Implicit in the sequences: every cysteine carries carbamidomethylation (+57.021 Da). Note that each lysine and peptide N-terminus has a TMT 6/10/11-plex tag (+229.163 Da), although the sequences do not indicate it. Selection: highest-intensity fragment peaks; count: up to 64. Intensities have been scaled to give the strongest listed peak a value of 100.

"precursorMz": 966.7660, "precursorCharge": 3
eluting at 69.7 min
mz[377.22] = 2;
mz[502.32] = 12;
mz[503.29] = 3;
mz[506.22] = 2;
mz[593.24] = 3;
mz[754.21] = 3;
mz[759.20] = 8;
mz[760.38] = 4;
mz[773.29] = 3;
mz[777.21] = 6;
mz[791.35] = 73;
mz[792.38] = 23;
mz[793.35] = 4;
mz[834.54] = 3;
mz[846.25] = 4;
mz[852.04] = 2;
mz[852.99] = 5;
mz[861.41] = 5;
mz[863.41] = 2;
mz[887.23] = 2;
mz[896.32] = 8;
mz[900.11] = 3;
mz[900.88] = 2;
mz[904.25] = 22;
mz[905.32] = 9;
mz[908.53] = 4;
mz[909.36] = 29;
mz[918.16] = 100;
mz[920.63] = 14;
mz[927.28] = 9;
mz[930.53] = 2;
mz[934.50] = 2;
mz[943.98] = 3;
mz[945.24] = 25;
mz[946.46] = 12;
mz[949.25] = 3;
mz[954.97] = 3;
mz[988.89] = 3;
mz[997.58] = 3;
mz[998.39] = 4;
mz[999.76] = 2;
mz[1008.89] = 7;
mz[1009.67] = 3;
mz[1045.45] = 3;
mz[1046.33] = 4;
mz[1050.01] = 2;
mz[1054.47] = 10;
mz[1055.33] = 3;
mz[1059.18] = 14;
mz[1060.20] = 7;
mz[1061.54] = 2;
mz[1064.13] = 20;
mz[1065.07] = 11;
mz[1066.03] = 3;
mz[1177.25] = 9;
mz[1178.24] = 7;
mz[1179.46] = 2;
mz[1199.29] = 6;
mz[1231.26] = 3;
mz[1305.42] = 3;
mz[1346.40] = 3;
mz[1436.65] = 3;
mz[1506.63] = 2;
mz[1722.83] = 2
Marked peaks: 506.22 is y4, 593.24 is y5, 791.35 is y7, 904.25 is y8, 1064.13 is y9, 1177.25 is y10, 1305.42 is y11, 920.63 is y16²⁺, 502.32 is b3, 759.20 is b5, 846.25 is b6, 945.24 is b7, 1059.18 is b8, 1231.26 is b10, 1346.40 is b11, 861.41 is b14²⁺, 918.16 is b15²⁺, 1054.47 is b17²⁺, 887.23 is y8-NH3, 1046.33 is y9-H2O, 927.28 is b7-H2O, 988.89 is b16-H2O²⁺, 909.36 is b15-NH3²⁺ or b15-H2O²⁺, 503.29 is b3 isotope, 760.38 is b5 isotope, 792.38 is y7 isotope, 905.32 is y8 isotope, 1060.20 is b8 isotope, 1065.07 is y9 isotope, 1178.24 is y10 isotope
Potential peptides:
  GTNPCSVNN(+0.98)GDCSQLCLPTSETTR (prob. 0.65)
  GTNPCSVN(+0.98)NGDCSQLCLPTSETTR (prob. 0.15)
  other (prob. 0.20)
These differ only in where the modification sits.
Organism: Homo sapiens

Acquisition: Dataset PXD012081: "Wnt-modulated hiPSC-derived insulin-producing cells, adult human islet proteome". The sample was prepared from Homo sapiens. Experimental condition: run type: fraction series; material: hiPSC-derived pancreatic endocrine cells and adult pancreatic islets (mixed in TMT pool); extract: basic pH reversed-phase peptide fraction. Proteins were subjected to digestion with trypsin. Spectra from Orbitrap Fusion, fragmentation method CID. Low-resolution MS/MS; allow 0.5 m/z on fragment masses.